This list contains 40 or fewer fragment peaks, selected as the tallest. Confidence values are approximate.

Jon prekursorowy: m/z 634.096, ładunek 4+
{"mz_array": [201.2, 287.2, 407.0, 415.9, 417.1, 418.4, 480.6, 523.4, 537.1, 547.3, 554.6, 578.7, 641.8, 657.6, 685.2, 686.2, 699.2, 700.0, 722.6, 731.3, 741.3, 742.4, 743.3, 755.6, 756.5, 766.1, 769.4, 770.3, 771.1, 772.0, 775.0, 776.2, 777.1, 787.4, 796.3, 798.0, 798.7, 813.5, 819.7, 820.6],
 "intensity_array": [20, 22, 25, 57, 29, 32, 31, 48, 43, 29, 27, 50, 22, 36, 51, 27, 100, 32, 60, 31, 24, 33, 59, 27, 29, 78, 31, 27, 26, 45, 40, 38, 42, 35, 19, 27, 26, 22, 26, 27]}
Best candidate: [+304.2054]-LEREQIM[+15.9949]LQIEQERLER
ID confidence: very strong, 99%
From protein: MAP7 domain-containing protein 2 (Map7d2, D4A4L4); Precursor neutral mass: 2532.355 Da
Interpreted peaks:
| m/z | ion |
|---|---|
| 287.2 | y4(2+) or y2-NH3 |
| 415.9 | y6(2+) |
| 418.4 | b1 |
| 537.1 | y8(2+) |
| 547.3 | b2 |
| 657.6 | y10(2+) |
| 731.3 | y11(2+) or b9(2+) |
| 787.4 | y12(2+) or b16(3+) |
| 813.5 | y6-NH3 |

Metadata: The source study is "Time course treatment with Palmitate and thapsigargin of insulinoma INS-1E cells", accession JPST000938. The biological source of the sample is Rattus rattus. Peptides were produced with trypsin as the protease. Setup: LTQ Orbitrap Velos, CID. Fragment masses are of low resolution, good to about 0.5 m/z.